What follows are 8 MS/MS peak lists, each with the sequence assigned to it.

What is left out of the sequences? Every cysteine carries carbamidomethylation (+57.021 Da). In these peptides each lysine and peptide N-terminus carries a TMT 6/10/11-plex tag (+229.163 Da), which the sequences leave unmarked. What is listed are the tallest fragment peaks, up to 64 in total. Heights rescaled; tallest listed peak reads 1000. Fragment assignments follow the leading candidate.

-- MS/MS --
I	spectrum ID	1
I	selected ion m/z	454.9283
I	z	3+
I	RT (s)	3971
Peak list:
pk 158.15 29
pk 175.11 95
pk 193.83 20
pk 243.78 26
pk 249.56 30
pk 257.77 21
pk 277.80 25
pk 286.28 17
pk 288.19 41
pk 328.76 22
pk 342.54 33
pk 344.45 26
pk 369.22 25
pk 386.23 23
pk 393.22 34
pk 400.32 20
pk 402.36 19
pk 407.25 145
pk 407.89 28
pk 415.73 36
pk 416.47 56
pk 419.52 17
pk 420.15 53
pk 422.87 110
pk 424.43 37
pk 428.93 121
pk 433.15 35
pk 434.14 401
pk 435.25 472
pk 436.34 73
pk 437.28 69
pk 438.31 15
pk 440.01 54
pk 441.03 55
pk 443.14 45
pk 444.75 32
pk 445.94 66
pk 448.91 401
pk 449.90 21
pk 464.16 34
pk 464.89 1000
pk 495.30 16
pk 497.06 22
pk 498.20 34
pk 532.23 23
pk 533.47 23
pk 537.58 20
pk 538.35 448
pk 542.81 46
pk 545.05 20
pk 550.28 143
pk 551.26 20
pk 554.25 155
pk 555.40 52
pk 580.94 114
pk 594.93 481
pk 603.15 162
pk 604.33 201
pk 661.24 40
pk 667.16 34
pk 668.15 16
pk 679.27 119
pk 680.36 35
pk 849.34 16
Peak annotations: {"175.11": "y1 +R", "288.19": "y2 +L", "435.25": "y3 +F", "550.28": "y4 +D", "679.27": "y5 +E", "849.34": "y7 +GL", "386.23": "b1 +R", "407.25": "b5^2", "464.89": "b6^2 +D", "538.35": "b7^2 +F", "594.93": "b8^2 +L", "554.25": "b3-NH3", "448.91": "prec-H2O^3", "436.34": "y3+i", "551.26": "y4+i", "555.40": "b3-NH3+i", "680.36": "y5+i"}
Best hit: RQGLEDFLR
Match confidence: 99%
Not ruled out: none found

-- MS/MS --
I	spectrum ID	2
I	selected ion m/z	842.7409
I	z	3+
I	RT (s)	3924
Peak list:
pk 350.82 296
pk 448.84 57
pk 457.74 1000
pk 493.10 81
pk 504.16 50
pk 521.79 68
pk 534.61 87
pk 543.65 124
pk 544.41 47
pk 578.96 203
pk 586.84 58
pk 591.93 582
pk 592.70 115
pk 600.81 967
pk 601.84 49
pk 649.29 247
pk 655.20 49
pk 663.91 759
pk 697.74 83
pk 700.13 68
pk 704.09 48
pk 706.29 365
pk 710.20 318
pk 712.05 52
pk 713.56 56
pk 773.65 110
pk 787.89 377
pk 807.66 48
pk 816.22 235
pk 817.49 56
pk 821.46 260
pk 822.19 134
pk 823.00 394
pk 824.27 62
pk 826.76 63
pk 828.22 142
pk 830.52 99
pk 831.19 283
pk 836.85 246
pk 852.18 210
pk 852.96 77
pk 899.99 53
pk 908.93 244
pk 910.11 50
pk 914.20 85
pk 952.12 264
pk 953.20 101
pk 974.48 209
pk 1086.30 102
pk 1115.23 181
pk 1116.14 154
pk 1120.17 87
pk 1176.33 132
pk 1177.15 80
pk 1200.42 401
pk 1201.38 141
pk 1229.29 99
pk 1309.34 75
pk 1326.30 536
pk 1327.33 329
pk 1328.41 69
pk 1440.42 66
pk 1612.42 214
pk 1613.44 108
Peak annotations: {"578.96": "y4", "710.20": "y5 +M", "823.00": "y6 +I", "952.12": "y7 +E", "1115.23": "y8 +Y", "1229.29": "y9 +N", "1326.30": "y10 +P", "663.91": "y10^2", "1440.42": "y11 +N", "1612.42": "y13 +AT", "700.13": "b4", "350.82": "b4^2", "914.20": "b6 +VD", "457.74": "b6^2", "493.10": "b7^2 +A", "1086.30": "b8 +T", "543.65": "b8^2", "1200.42": "b9 +N", "600.81": "b9^2", "649.29": "b10^2 +P", "706.29": "b11^2 +N", "787.89": "b12^2 +Y", "852.18": "b13^2 +E", "908.93": "b14^2 +I", "974.48": "b15^2 +M", "1120.17": "b17^2 +CM", "1176.33": "b18^2 +I", "1309.34": "y10-NH3", "591.93": "b9-H2O^2 or b9-NH3^2", "697.74": "b11-NH3^2 or b11-H2O^2", "836.85": "prec-H2O^3", "953.20": "y7+i", "1116.14": "y8+i", "1201.38": "b9+i", "1327.33": "y10+i", "1613.44": "y13+i"}
Best hit: RAQDVDATNPNYEIMCMIR
Match confidence: 99%
Not ruled out: none found

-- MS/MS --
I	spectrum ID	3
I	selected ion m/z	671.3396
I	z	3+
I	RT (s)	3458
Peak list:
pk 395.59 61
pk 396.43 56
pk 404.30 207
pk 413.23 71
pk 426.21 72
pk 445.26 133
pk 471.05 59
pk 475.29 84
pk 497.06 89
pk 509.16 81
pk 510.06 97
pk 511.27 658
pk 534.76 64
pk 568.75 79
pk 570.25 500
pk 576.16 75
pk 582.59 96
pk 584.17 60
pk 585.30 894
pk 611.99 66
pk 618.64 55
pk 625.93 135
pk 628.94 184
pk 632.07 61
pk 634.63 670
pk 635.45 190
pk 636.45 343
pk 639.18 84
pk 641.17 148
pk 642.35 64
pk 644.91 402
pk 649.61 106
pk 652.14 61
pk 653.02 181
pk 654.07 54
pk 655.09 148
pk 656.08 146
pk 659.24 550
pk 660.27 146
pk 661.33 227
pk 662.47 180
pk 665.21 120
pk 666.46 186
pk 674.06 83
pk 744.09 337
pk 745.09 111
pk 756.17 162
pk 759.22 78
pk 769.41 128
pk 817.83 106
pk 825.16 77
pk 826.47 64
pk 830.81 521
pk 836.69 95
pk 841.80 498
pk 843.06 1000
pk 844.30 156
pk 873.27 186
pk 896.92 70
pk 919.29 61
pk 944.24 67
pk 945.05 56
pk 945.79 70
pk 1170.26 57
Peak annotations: {"475.29": "y4", "744.09": "y7 +APT", "873.27": "y8 +E", "944.24": "y9 +A", "585.30": "y11^2 +PQ", "628.94": "y12^2 +S", "843.06": "b7", "534.76": "b9^2 +PQ", "570.25": "b10^2 +A", "634.63": "b11^2 +E", "769.41": "b14^2 +APT", "826.47": "b16^2 +GG", "919.29": "b17^2 +W", "655.09": "y6-H2O", "825.16": "b7-H2O", "661.33": "b12-H2O^2", "641.17": "a5", "756.17": "b6 or y15^2", "665.21": "prec-H2O^3", "745.09": "y7+i"}
Best hit: SSPPASSPQAEAPTGGWR
Match confidence: 90%
Not ruled out: none found

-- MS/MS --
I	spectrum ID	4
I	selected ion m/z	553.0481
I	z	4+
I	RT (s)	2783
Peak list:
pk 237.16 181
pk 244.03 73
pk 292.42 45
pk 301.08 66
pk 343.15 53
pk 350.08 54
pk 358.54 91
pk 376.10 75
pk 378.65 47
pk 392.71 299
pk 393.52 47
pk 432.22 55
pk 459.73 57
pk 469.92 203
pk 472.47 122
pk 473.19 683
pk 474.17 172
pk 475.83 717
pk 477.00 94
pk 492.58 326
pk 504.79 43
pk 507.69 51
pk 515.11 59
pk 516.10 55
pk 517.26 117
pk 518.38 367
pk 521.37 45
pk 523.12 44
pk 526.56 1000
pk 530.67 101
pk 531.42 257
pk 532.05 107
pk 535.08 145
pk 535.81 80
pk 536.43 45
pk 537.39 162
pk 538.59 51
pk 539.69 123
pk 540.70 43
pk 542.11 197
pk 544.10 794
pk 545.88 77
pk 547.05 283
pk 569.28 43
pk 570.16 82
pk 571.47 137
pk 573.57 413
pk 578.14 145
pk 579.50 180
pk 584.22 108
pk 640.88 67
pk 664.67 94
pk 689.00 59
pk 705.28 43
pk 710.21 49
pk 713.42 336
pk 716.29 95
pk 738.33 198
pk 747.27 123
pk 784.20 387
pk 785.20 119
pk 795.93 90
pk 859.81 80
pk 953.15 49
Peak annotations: {"473.19": "y2 +PK", "237.16": "y2^2", "716.29": "y4 +DQ", "472.47": "y6^2 +QV", "536.43": "y7^2 +Q", "664.67": "y9^2 +PC", "713.42": "y10^2 +P", "343.15": "b1 +L", "569.28": "b3 +PE", "784.20": "b5 +NT", "570.16": "b8^2 +PPC", "747.27": "b11^2 +QQV", "738.33": "b11-H2O^2", "795.93": "b12-H2O^2", "474.17": "y2+i", "785.20": "b5+i"}
Best hit: LPENTPPCQQVDQPK
Match confidence: 99%
Not ruled out: none found

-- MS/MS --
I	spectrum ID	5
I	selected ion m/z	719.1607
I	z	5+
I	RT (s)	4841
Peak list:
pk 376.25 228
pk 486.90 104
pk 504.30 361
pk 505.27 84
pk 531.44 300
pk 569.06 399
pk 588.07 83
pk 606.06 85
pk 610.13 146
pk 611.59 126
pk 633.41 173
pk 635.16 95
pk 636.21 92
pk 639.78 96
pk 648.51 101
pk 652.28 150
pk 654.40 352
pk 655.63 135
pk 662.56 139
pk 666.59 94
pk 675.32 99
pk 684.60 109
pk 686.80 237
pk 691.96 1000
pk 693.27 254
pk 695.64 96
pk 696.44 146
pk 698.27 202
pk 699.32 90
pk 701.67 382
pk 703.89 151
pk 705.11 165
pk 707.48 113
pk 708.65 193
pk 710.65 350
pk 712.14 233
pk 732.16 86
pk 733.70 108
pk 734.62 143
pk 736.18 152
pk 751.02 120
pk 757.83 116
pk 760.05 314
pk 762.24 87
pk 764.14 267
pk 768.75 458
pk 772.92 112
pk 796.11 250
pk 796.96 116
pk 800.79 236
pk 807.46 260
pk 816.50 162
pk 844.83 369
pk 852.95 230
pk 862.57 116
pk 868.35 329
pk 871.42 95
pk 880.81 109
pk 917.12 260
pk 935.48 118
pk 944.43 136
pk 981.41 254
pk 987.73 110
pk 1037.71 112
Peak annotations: {"376.25": "y1 +K", "504.30": "y2 +Q", "633.41": "y3 +E", "862.57": "y5 +QT", "531.44": "y7^2 +AQ", "760.05": "y11^2", "944.43": "y14^2 +QQL", "639.78": "b9^2", "675.32": "b10^2 +A", "852.95": "b13^2 +NQL", "917.12": "b14^2 +Q", "1037.71": "b16^2 +QL", "505.27": "y2+i"}
Best hit: TYHDLCDGSANQLQQLQSELAQQTEQK
Match confidence: 99%
Not ruled out: none found

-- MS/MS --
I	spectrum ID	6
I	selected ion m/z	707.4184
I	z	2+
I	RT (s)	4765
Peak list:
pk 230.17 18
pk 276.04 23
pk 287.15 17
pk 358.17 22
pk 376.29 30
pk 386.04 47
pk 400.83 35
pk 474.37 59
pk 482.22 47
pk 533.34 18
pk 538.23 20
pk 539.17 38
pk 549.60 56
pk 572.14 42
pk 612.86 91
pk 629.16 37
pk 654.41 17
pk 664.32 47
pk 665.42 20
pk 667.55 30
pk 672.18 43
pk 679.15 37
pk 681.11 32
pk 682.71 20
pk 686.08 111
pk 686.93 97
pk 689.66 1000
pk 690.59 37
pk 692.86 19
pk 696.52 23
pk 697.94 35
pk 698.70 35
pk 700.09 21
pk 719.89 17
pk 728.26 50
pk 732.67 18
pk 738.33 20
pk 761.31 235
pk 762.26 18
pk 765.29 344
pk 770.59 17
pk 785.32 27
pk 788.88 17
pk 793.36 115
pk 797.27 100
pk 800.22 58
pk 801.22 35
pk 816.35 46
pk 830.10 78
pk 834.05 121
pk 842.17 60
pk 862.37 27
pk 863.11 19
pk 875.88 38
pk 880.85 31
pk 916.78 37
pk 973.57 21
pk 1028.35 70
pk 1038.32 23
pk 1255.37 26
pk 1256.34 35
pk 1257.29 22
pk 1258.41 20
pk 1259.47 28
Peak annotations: {"539.17": "y2 +YK", "686.08": "y3 +F", "785.32": "y4 +V", "1028.35": "y6 +WG", "386.04": "b2 +GV", "572.14": "b3 +W", "629.16": "b4 +G", "728.26": "b5 +V", "1038.32": "b7 +FY"}
Best hit: GVWGVFYK
Match confidence: 90%
Not ruled out: none found

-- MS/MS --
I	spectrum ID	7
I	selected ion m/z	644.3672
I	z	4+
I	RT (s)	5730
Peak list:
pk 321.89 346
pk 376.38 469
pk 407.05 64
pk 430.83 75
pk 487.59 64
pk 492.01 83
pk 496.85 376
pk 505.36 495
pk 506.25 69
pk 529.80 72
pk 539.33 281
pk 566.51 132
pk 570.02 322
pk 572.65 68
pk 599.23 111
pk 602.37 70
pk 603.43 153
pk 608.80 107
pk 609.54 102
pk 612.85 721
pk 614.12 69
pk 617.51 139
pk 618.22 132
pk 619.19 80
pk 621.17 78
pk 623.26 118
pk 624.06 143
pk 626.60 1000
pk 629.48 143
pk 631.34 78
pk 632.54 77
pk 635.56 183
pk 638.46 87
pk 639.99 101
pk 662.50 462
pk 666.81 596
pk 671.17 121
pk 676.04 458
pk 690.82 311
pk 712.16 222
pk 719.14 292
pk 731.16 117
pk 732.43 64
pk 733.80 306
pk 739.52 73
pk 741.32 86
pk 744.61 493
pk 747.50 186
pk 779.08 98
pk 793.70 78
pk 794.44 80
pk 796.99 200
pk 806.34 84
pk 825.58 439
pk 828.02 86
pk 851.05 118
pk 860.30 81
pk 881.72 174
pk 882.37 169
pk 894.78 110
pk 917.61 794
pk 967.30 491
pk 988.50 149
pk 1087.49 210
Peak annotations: {"376.38": "y1 +K", "505.36": "y2 +E", "321.89": "y3^2 +H", "741.32": "y4 +V", "407.05": "y5^2 +A", "492.01": "y7^2 +GL", "570.02": "y9^2 +GV", "626.60": "y10^2 +L", "676.04": "y11^2 +V", "744.61": "y12^2 +H", "496.85": "y12^3", "529.80": "y13^3 +V", "572.65": "y14^3 +Q", "603.43": "b3 +ELM", "860.30": "b5 +QE", "430.83": "b5^2", "988.50": "b6 +Q", "1087.49": "b7 +V", "612.85": "b8^2 +H", "662.50": "b9^2 +V", "719.14": "b10^2 +L", "747.50": "b11^2 +G", "796.99": "b12^2 +V", "825.58": "b13^2 +G", "882.37": "b14^2 +L", "917.61": "b15^2 +A", "967.30": "b16^2 +V", "690.82": "b17^3 +H", "794.44": "y5-H2O or y13^2", "639.99": "prec-H2O^4", "506.25": "y2+i"}
Best hit: ELMQEQVHVLGVGLAVHEK
Match confidence: 99%
Not ruled out: none found

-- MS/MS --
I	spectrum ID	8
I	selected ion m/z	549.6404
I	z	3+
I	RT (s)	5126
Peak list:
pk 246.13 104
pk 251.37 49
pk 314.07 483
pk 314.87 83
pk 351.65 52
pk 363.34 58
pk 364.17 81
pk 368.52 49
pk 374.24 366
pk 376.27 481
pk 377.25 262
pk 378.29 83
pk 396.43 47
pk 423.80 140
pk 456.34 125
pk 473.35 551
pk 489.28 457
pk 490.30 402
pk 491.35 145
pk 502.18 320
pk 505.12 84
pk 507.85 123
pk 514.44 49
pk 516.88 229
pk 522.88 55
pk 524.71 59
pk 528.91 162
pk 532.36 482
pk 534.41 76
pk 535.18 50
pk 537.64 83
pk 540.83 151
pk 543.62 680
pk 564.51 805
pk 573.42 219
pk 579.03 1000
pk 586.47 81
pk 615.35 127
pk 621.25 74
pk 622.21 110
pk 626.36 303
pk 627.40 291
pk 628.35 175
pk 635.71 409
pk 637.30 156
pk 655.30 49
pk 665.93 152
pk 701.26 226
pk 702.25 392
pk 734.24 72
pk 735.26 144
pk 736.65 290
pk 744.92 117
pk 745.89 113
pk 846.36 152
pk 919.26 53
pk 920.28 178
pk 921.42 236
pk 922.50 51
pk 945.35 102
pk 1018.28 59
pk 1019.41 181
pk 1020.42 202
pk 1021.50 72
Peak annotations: {"246.13": "y2 +AR", "374.24": "y4 +GA", "502.18": "y5 +Q", "615.35": "y6 +L", "702.25": "y7 +S", "351.65": "y7^2", "522.88": "y11^2", "846.36": "b6", "945.35": "b7 +V", "473.35": "b7^2", "516.88": "b8^2 +S", "573.42": "b9^2 +L", "637.30": "b10^2 +Q", "665.93": "b11^2 +G", "701.26": "b12^2 +A", "507.85": "b8-H2O^2", "564.51": "b9-H2O^2", "543.62": "prec-H2O^3"}
Best hit: LYPGDAVSLQGAAR
Match confidence: 90%
Not ruled out: none found

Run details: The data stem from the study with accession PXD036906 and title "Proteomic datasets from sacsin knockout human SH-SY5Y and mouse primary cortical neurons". Derived from Mus musculus. Protease for the digest: trypsin. The technique used to fragment the peptides was CID. Expect fragment mass errors of up to 0.5 m/z.